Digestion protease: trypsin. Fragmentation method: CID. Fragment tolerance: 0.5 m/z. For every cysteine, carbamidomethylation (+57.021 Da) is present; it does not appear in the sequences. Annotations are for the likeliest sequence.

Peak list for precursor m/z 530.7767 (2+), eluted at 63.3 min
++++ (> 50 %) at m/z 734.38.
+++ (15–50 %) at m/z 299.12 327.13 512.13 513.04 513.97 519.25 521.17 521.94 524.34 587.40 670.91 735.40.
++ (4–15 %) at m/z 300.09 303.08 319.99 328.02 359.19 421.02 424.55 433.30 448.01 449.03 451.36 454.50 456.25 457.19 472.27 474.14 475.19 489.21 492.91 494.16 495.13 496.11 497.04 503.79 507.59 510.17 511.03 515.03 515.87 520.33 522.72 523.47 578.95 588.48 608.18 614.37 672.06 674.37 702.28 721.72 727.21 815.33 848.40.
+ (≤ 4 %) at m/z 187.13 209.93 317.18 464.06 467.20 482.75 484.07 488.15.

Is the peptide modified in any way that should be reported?
The answer is no.

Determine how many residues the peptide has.
It has 8 residues.

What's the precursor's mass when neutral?
Neutral mass = 2 × (m/z − 1.00728) = 1059.539 Da.

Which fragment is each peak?
y3+	359.19
y4+	472.27
y5+	587.40
y6+	734.38
b2+	327.13
b3+	474.14
b5+	702.28
b6+	815.33
b3-H2O+	456.25
a2+	299.12
prec-H2O++	521.94
y5+ 13C	588.48
y6+ 13C	735.40

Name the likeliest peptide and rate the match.
YYFDLIAR, almost certain

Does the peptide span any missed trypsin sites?
Count: 0.

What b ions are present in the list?
b2, b3, b5 and b6.